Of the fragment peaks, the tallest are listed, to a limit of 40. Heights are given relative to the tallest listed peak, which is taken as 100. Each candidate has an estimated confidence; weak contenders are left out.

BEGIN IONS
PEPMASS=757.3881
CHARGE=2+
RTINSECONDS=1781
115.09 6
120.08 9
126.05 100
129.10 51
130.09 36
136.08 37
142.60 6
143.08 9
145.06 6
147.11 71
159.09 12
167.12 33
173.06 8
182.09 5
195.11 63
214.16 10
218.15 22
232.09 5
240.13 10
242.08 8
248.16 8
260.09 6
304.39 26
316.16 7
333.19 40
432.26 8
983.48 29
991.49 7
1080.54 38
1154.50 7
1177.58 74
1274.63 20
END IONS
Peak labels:
a2	115.09
immonium F	120.08
y1-H2O	129.10
y1-NH3	130.09
immonium Y	136.08
b2	143.08
y1	147.11
PP-CO internal	167.12
PP internal	195.11
y2	218.15
b3	240.13
y9	983.48
y10	1080.54
y11	1177.58
y12	1274.63
What it could be:
- AAPPPPPETFGAYAK	very strong
Modifications: none | Matched intensity: 65% | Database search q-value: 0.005 | Order taken from the database: P7-Y13

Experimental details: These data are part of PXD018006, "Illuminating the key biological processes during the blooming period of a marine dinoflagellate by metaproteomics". Source organism: Prorocentrum donghaiense. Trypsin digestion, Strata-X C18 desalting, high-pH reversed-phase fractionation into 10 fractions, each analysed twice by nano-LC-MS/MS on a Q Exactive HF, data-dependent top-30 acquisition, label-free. Conditions of this sample: material: cells (field phytoplankton); setting: coastal sea, dinoflagellate bloom area; extract: tryptic peptides, high-pH reversed-phase fraction. Proteolysis was carried out with trypsin. Instrument: Q Exactive HF (fragmentation by HCD).